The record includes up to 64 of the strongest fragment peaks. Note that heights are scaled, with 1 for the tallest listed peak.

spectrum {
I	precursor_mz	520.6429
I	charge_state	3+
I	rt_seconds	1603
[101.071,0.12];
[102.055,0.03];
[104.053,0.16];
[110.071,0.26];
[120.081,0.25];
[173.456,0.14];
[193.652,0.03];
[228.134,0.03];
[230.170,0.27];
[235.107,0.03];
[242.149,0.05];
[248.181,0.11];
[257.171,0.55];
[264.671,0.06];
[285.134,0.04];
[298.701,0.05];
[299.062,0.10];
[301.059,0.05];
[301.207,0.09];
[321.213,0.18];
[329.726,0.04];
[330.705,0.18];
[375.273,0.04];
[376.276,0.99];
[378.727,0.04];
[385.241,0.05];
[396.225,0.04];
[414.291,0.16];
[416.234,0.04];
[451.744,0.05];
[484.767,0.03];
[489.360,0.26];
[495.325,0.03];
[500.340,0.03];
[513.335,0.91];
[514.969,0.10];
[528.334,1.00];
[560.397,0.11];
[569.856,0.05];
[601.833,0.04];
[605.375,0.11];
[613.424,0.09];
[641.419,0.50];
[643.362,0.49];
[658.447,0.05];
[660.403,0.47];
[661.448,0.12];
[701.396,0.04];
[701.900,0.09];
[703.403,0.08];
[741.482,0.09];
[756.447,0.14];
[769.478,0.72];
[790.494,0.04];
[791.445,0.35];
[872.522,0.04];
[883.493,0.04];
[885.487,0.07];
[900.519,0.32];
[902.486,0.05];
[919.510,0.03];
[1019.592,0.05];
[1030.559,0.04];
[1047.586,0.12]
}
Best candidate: (tmt)-AINLQMFHK(tmt) (99%)
PTMs: a TMT 6/10/11-plex tag on the N-terminus and a TMT 6/10/11-plex tag on K9
Elemental formula: C66[13C]8H120N16[15N]2O16S
Theoretical neutral mass: 1558.9059 Da
Bond coverage: 8 of 8
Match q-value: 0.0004
Protein match: RUN and FYVE domain-containing protein 1 (RUFY1, Q96T51)
Protein positions: 461-469
Taxon: Homo sapiens
Observed mass: 1558.907 Da
What each peak is: {"Q immonium": 101.071, "M immonium": 104.053, "H immonium": 110.071, "F immonium": 120.081, "int(IN)": 228.134, "tag ion": 230.170, "int(LQ)": 242.149, "y2²⁺": 257.171, "int(FH)": 285.134, "b1": 301.207, "y3²⁺": 330.705, "y1": 376.276, "y4²⁺": 396.225, "b2": 414.291, "y5-NH3²⁺": 451.744, "y2-H2O": 495.325, "a3": 500.340, "y2": 513.335, "parent-NH3³⁺": 514.969, "b3": 528.334, "a4": 613.424, "b4": 641.419, "y3": 660.403, "a5": 741.482, "b5": 769.478, "y4": 791.445, "a6": 872.522, "b6-NH3": 883.493, "b6": 900.519, "y5": 919.510, "a7": 1019.592, "b7-NH3": 1030.559, "b7": 1047.586}

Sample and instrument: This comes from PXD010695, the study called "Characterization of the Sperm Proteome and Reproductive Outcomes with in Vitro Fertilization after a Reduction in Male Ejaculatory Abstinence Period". Species of origin: Homo sapiens. Recorded for this sample: material: sperm from semen; clinical group: normal. Digestion was done with trypsin. Fragmentation was carried out by HCD, with Orbitrap Fusion as the instrument.